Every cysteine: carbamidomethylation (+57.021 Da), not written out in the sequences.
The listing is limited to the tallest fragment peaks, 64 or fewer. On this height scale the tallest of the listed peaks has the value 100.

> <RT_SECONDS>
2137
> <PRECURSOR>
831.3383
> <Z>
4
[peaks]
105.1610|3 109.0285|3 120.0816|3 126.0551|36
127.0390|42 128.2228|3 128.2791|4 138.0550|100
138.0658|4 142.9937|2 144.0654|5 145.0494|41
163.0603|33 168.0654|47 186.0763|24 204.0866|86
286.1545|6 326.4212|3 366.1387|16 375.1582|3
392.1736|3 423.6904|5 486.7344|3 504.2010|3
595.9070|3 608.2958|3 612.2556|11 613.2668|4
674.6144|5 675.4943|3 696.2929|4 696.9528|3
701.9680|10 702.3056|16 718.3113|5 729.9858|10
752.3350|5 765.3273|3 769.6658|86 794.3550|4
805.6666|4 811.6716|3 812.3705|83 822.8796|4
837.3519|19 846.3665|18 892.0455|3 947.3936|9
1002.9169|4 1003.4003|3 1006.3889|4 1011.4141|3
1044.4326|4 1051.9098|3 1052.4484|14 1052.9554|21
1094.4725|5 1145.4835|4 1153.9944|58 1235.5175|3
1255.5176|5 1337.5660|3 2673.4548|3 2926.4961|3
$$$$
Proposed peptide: VWQGHAN(HexNAc2Hex5)ASFCPHGYGCR isolated at M+2 (90%)
PTMs: an N-glycan of composition HexNAc2Hex5 on N7 | Elemental formula: C137H202N32O60S2 | Explained intensity: 61% | Bonds covered: 8 of 17 | Organism: Felis catus | Observed mass: 3321.324 Da (M+2 peak) | Order not fixed by the main ion series: Q3-H5, A6-F10, G14-Y15, G16-R18
Peaks accounted for: 392.1736 -> y3, 612.2556 -> y5, 375.1582 -> y6^2, 846.3665 -> y7, 423.6904 -> y7^2, 1006.3889 -> y8, 1002.9169 -> y17^2, 286.1545 -> b2, 608.2958 -> b5, 837.3519 -> y15-17^2, 1337.5660 -> b12-18, 138.0550 -> oxonium HexNAc fragment, 144.0654 -> oxonium HexNAc fragment, 168.0654 -> oxonium HexNAc-2H2O, 186.0763 -> oxonium HexNAc-H2O, 204.0866 -> oxonium HexNAc, 366.1387 -> oxonium HexHexNAc, 701.9680 -> Y0^3, 769.6658 -> Y1^3, 1052.4484 -> Y0^2, 1153.9944 -> Y1^2, 1255.5176 -> Y2^2, 120.0816 -> imm(F), 702.3056 -> Y0^3 13C, 1052.9554 -> Y0^2 13C

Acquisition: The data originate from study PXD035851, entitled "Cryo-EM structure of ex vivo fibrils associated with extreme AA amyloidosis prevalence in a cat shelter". Source species: Felis catus. Sample conditions: strain: domestic short hair; material: kidney; health: AA amyloidosis with renal failure; setting: animal shelter. For digestion, trypsin was used. Instrument: Q Exactive, HCD.